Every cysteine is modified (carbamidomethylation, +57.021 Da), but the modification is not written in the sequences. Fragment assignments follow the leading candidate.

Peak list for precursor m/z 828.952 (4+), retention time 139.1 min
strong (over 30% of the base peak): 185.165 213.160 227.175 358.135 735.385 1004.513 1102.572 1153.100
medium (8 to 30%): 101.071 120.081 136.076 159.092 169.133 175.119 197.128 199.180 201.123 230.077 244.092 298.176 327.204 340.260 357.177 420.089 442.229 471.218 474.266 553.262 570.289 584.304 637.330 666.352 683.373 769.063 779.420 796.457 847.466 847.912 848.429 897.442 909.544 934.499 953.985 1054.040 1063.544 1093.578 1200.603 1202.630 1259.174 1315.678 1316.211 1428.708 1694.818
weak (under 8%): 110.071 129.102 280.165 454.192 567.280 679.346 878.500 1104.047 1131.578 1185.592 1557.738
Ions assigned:
mz,ion
175.119,y1
474.266,y4
637.330,y5
847.466,y7
934.499,y8
1063.544,y9
1200.603,y10
1428.708,y12
1694.818,y14
847.912,y14(2+)
897.442,y15(2+)
953.985,y16(2+)
1004.513,y17(2+)
1054.040,y18(2+)
1102.572,y19(2+)
735.385,y19(3+)
1153.100,y20(2+)
769.063,y20(3+)
1202.630,y21(2+)
1259.174,y22(2+)
213.160,b2
327.204,b3
442.229,b4
570.289,b5
683.373,b6
796.457,b7
909.544,b8
1093.578,y19-H2O(2+)
553.262,b5-NH3
666.352,b6-NH3
185.165,a2
169.133,internal PV-CO
197.128,internal PV
199.180,internal II-CO
201.123,internal VT
227.175,internal II
230.077,internal ND
244.092,internal DQ
280.165,internal VTP-H2O
298.176,internal VTP
340.260,internal IIL
357.177,internal DQI
358.135,internal NDQ
471.218,internal NDQI
101.071,Q immonium
110.071,H immonium
136.076,Y immonium
Proposed sequence: LVNDQIILVTPVTIVHEIDHESPLYALDR
Confidence: 0.99
Mods: none; Chemical formula: C150H242N38O46; Bonds covered: 22 of 28; Source protein: Inward rectifier potassium channel 16 (Kcnj16, Q9Z307); Protein positions: 240-268; Precursor neutral mass: 3311.779 Da

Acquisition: The biological source of the sample is Mus musculus. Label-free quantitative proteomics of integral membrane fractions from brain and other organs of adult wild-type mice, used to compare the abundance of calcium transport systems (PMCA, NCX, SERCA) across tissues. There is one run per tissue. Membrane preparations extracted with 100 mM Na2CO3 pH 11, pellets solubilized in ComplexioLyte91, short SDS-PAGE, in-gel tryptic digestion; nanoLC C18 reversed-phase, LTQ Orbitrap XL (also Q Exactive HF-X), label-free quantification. Recorded for this sample: genotype: wild type; material: kidney; extract: integral membrane fraction (carbonate-extracted); time: adult. Digestion: trypsin.